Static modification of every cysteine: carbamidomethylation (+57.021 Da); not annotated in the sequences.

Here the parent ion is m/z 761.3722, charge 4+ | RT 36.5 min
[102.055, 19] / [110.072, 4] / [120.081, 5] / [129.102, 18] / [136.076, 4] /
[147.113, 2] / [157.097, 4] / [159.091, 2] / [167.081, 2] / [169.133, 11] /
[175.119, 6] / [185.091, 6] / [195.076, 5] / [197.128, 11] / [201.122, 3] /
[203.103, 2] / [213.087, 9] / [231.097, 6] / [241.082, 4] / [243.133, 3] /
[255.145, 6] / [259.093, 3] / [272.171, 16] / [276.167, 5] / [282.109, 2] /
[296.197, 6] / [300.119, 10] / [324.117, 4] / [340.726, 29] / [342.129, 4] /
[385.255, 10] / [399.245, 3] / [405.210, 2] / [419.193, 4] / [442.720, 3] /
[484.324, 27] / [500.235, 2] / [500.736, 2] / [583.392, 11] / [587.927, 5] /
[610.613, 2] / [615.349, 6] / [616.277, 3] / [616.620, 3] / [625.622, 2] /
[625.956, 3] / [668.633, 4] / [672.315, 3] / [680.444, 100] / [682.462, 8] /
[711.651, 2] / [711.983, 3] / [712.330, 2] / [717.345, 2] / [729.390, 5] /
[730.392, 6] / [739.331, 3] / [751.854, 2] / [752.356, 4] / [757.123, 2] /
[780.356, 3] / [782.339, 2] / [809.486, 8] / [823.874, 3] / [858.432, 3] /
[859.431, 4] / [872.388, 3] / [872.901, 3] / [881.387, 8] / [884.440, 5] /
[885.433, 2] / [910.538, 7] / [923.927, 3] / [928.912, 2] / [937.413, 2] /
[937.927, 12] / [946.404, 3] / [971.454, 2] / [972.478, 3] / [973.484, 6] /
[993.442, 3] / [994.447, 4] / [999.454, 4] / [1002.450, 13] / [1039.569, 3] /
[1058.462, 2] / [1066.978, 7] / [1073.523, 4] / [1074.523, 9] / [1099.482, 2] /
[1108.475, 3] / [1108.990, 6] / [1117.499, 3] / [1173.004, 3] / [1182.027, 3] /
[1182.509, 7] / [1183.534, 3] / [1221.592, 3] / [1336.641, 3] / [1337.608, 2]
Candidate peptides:
- KRNPWSDDESKSESDLEETEPVVIPR (confidence 99%)
Monoisotopic mass: 3041.4578 Da | Precursor mass error: +0.6 ppm | Explained intensity: 66% | Bonds covered: 17 of 25 | From protein: DNA topoisomerase 2-beta (TOP2B, Q02880) | Protein positions: 1331-1356 | Observed mass: 3041.460 Da
Peak labels:
mz,ion
680.444,y6
340.726,y6++
484.324,y4
102.055,Imm-E
272.171,y2
1002.450,b17++
937.927,b16++
169.133,internal PV-CO
197.128,internal PV
583.392,y5
385.255,y3
213.087,internal ET-H2O
881.387,b15++
809.486,y7
910.538,y8
1066.978,b18++
255.145,y2-NH3
1108.990,b19-NH3++
175.119,y1
231.097,internal ET
296.197,internal PVV
884.440,b7
587.927,b15+++
241.082,internal EE-H2O
668.633,b17+++
999.454,b8
672.315,b11++
872.388,b15-H2O++
711.983,b18+++ isotope
399.245,b3
993.442,b17-H2O++
259.093,internal EE
442.720,b7++
625.956,b16+++ isotope
1117.499,b19++
1173.004,b20-H2O++
243.133,internal LE
823.874,b14++
780.356,b13++
1039.569,y9
159.091,Imm-W
500.736,b8++ isotope
203.103,internal ET-CO
625.622,b16+++
1058.462,b18-NH3++
500.235,b8++
711.651,b18+++

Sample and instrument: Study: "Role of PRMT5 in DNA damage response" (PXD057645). Derived from Homo sapiens. Conditions of this sample: treatment: untreated. The protein sample was treated with trypsin for digestion. Instrument: Orbitrap Exploris 240 (fragmentation by HCD).